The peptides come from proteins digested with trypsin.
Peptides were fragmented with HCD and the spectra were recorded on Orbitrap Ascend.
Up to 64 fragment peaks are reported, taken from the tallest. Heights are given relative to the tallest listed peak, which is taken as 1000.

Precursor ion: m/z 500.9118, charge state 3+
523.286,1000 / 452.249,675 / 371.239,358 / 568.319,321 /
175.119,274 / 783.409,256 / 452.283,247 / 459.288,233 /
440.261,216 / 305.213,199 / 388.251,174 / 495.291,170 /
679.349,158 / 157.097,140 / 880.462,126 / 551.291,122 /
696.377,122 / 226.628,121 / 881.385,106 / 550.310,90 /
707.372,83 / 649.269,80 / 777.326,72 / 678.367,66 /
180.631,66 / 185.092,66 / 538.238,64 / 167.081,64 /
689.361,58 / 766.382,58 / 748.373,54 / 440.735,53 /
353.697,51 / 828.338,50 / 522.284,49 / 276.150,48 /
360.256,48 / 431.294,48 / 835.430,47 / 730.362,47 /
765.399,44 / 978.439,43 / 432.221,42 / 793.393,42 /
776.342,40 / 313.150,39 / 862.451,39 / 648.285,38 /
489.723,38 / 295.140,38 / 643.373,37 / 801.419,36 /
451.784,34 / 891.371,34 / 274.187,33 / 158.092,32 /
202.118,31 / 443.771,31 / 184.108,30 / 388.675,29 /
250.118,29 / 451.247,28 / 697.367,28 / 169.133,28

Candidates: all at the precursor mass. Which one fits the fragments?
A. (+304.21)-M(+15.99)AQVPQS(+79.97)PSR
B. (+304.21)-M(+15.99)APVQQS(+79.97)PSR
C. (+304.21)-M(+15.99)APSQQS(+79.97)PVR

C. Count the b and y ions that match: 5 for A, 6 for B and 11 for C.

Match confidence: 99%
Ion assignments: 157.097 = PS-CO internal, 158.092 = y1-NH3, 167.081 = PS-H2O internal, 175.119 = y1, 185.092 = PS internal, 274.187 = y2, 295.140 = PSQ-H2O internal, 305.213 = cleaved tag, 313.150 = PSQ internal, 371.239 = y3, 388.675 = y6-H2O++, 440.261 = y4-H3PO4, 440.735 = y8-H3PO4++, 452.249 = b1, 459.288 = b2-CH4SO, 489.723 = y8++, 495.291 = a2, 523.286 = b2, 538.238 = y4, 568.319 = y5-H3PO4, 643.373 = b4-CH4SO, 648.285 = y5-H2O, 649.269 = y5-NH3, 689.361 = b4-H2O, 696.377 = y6-H3PO4, 707.372 = b4, 776.342 = y6-H2O, 777.326 = y6-NH3, 783.409 = y7-H3PO4, 835.430 = b5, 880.462 = y8-H3PO4, 881.385 = y7, 978.439 = y8